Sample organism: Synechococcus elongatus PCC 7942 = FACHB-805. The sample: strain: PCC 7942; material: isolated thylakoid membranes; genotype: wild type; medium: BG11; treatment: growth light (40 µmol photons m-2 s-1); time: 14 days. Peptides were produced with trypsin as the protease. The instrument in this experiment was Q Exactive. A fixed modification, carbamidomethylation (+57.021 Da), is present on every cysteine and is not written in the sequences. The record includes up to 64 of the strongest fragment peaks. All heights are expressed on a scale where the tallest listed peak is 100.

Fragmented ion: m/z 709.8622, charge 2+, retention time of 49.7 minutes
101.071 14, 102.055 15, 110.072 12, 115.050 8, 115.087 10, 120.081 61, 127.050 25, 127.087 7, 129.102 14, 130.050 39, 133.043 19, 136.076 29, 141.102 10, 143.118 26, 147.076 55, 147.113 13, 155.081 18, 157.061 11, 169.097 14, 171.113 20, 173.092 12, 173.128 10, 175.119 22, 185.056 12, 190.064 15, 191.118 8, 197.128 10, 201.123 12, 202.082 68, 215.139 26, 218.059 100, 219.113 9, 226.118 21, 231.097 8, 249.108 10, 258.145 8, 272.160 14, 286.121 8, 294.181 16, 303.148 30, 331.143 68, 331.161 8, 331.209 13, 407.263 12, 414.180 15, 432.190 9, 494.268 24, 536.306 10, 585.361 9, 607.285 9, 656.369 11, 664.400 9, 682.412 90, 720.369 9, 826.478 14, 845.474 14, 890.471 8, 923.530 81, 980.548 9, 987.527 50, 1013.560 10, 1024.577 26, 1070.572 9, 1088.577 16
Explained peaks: 175.119 y1 +R, 331.209 y3 +GV, 607.285 y5 +M(ox)E, 720.369 y6 +L, 890.471 y8 +GL, 987.527 y9 +P, 494.268 y9++, 1088.577 y10 +T, 218.059 b2 +CG, 331.143 b3 +I, 432.190 b4 +T, 656.369 y6-CH4SO, 826.478 y8-CH4SO, 923.530 y9-CH4SO, 1024.577 y10-CH4SO, 1070.572 y10-H2O, 414.180 b4-H2O, 133.043 a1, 190.064 a2, 303.148 a3, 272.160 int GIT, 102.055 immonium E
Call: CGITPGLLM(ox)EGVR
Confidence: high
Share of listed intensity explained: 42%; Protein match: D-fructose 1,6-bisphosphatase class 2/sedoheptulose 1,7-bisphosphatase (Synpcc7942_0505, Q31QY2); Protein's organism: Synechococcus elongatus; Precursor neutral mass: 1417.710 Da